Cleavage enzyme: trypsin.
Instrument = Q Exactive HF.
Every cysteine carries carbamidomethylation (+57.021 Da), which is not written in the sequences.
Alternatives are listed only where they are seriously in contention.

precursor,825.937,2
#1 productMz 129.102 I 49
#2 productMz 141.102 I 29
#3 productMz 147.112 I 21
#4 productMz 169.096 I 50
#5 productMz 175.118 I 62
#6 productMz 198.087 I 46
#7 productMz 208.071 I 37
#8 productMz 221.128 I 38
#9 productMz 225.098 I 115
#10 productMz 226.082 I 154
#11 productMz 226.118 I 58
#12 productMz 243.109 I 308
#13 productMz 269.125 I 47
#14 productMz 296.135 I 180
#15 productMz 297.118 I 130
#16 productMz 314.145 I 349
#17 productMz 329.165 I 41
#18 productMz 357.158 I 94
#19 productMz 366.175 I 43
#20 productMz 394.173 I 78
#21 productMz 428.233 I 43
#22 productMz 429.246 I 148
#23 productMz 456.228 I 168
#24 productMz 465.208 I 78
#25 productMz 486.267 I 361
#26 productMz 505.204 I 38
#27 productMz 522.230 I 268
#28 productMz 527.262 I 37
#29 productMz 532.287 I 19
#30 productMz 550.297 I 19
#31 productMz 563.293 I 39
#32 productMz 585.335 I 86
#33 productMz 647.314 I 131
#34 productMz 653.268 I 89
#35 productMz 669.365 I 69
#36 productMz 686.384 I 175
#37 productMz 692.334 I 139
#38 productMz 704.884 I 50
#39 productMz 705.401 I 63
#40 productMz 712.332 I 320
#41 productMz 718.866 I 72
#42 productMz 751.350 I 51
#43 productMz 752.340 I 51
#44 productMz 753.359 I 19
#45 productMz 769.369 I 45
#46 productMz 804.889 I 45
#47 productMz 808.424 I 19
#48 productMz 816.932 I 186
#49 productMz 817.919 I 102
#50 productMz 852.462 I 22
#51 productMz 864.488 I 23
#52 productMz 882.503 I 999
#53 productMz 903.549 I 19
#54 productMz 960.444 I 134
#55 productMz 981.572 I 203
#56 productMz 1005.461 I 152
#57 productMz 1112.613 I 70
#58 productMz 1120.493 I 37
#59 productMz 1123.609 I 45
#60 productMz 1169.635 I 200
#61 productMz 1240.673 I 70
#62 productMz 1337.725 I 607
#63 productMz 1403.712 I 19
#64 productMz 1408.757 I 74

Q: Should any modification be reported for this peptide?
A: No, there is none to report.

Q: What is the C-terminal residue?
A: Lysine, K.

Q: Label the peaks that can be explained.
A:
| m/z | ion |
|---|---|
| 147.112 | y1 |
| 429.246 | y4 |
| 486.267 | y5 |
| 585.335 | y6 |
| 686.384 | y7 |
| 882.503 | y9 |
| 981.572 | y10 |
| 1112.613 | y11 |
| 1169.635 | y12 |
| 1240.673 | y13 |
| 1337.725 | y14 |
| 669.365 | y14^2 |
| 1408.757 | y15 |
| 704.884 | y15^2 |
| 243.109 | b2 |
| 314.145 | b3 |
| 769.369 | b8 |
| 129.102 | y1-H2O |
| 864.488 | y9-H2O |
| 225.098 | b2-H2O |
| 226.082 | b2-NH3 |
| 296.135 | b3-H2O |
| 297.118 | b3-NH3 |
| 394.173 | b4-NH3 |
| 465.208 | b5-NH3 |
| 522.230 | b6-NH3 |
| 653.268 | b7-NH3 |
| 751.350 | b8-H2O |
| 752.340 | b8-NH3 |
| 816.932 | p-H2O^2 |
| 141.102 | int. AP-CO |
| 169.096 | int. AP |
| 226.118 | int. PAG |
| 357.158 | int. PAGM |
| 456.228 | int. PAGMV |

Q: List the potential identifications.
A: QNAPAGMVPVTVGPGQK (very strong, 99%)

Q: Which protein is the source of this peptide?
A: PDZ and LIM domain protein Zasp (A0A7M7Q3I9), residues 350 to 366 (other genes whose proteins hold it: 8).

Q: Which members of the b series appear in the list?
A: b2, b3 and b8.